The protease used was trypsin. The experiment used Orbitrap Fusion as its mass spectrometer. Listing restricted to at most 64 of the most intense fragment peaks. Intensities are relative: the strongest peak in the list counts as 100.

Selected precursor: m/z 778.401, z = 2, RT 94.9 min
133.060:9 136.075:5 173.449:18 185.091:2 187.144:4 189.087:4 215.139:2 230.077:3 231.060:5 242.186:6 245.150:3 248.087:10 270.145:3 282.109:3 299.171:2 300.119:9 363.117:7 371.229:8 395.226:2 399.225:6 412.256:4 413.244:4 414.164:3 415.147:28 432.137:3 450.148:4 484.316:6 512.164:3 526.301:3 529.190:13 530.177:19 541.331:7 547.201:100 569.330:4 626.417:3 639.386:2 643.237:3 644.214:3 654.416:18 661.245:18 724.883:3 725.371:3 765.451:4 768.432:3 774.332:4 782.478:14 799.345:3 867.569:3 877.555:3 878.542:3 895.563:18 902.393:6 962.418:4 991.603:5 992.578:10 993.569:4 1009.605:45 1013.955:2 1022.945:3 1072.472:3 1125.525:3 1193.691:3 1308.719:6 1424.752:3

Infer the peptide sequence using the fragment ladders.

Neutral mass 1554.787 Da (precursor m/z 778.401, 2+).

y series (read from the C-terminus; start 19.018, water plus a proton):
y1 133.060: +114.042 = N
y2 248.087: +115.027 = D
y3 363.117: +115.030 = D
y4 450.148: +87.031 = S
y5 547.201: +97.053 = P
y6 661.245: +114.044 = N
y7 774.332: +113.087 = L/I
y8 902.393: +128.061 = Q
Intact peptide (MH+) less the final y ion: 653.40 = a gap of unknown composition

b-ion series, N-terminus onward, starting at 1.007 (a proton):
b2 242.186: +241.179 = tentatively K + L/I, order unknown
b3 371.229: +129.043 = E
b4 484.316: +113.087 = L/I
b5 541.331: +57.015 = G
b6 654.416: +113.085 = L/I
b7 782.478: +128.062 = Q
b8 895.563: +113.085 = L/I
b9 1009.605: +114.042 = N
b11 1193.691: +184.086 = tentatively P + S, order unknown
b12 1308.719: +115.028 = D
MH+ less water exceeds the last b ion by 229.07, corresponding to tentatively D + N, order unknown

Reading, N- to C-terminus: [gap 241.179]ELGLQLNPSDDN (unresolved stretches are given as masses). L stands for leucine or isoleucine, which have the same mass.

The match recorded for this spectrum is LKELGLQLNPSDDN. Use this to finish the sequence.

LK weighs 241.179, for the gap of 241.179.
Whole peptide: calculated 1554.789 Da, measured 1554.787.

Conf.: very likely, 90%
Other candidates: LKELGLQLNPSDND - long shot, 5%
Fragment annotation (best match): 133.060 [y1], 185.091 [internal PS], 230.077 [y2-H2O], 231.060 [y2-NH3], 242.186 [b2], 248.087 [y2], 282.109 [internal PSD-H2O], 299.171 [internal GLQ], 300.119 [internal PSD], 363.117 [y3], 371.229 [b3], 412.256 [internal LGLQ], 414.164 [internal NPSD], 415.147 [internal PSDD], 432.137 [y4-H2O], 450.148 [y4], 484.316 [b4], 529.190 [y5-H2O], 530.177 [y5-NH3], 541.331 [b5], 547.201 [y5], 643.237 [y6-H2O], 644.214 [y6-NH3], 654.416 [b6], 661.245 [y6], 765.451 [b7-NH3], 774.332 [y7], 782.478 [b7], 867.569 [a8], 877.555 [b8-H2O], 878.542 [b8-NH3], 895.563 [b8], 902.393 [y8], 991.603 [b9-H2O], 992.578 [b9-NH3], 1009.605 [b9], 1193.691 [b11], 1308.719 [b12]